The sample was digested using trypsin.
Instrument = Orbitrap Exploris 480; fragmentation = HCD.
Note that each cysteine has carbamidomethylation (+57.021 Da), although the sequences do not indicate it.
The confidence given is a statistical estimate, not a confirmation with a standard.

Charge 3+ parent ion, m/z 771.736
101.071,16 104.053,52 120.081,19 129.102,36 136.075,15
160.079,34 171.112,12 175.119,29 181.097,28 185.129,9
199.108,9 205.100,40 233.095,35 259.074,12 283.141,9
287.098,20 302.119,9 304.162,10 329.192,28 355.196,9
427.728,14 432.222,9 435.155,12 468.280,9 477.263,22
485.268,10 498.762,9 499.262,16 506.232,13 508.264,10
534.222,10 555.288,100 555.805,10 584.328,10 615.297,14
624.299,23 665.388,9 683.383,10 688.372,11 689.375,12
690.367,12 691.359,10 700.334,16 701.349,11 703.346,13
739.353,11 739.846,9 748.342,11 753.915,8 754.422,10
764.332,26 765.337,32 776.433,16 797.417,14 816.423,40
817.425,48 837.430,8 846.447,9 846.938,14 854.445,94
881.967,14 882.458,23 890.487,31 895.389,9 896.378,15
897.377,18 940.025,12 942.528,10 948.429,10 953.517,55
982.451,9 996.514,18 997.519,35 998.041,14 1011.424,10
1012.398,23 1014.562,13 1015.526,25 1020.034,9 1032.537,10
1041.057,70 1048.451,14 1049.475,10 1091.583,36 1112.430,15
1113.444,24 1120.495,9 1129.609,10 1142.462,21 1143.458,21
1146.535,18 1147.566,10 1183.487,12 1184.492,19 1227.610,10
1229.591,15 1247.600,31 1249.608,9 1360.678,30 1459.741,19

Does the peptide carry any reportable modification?
None.

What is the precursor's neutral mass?
By the relation M = (m/z − 1.00728) × 3, M is 2312.186 Da.

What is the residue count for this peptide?
21 amino acid residues.

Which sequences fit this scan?
MTSDVLDRIDTIVGNKPEGPR (secure, 99%)

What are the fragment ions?
  104.053 imm(M)
  175.119 y1
  205.100 a2
  233.095 b2
  302.119 b3-H2O
  329.192 y3
  355.196 internal-KPE
  427.728 y8 2+
  435.155 b4
  477.263 y9 2+
  534.222 b5
  555.288 y5
  584.328 y11 2+
  615.297 b11-H2O 2+
  624.299 b11 2+
  683.383 y6
  689.375 y13-H2O 2+
  776.433 y14 2+
  797.417 y7
  837.430 y8-NH3
  854.445 y8
  881.967 y16-NH3 2+
  890.487 y16 2+
  940.025 y17 2+
  953.517 y9
  1032.537 y19-NH3 2+
  1041.057 y19 2+
  1091.583 y20 2+
  1146.535 b10
  1229.591 b11-H2O
  1247.600 b11
  1360.678 b12
  1459.741 b13
Another precursor seems to contribute: IPSAVGYQPTLATDMGQM[Oxidation]QER (3+), giving y2 304.162, y3 432.222, b5 468.280, y6 764.332, b8 816.423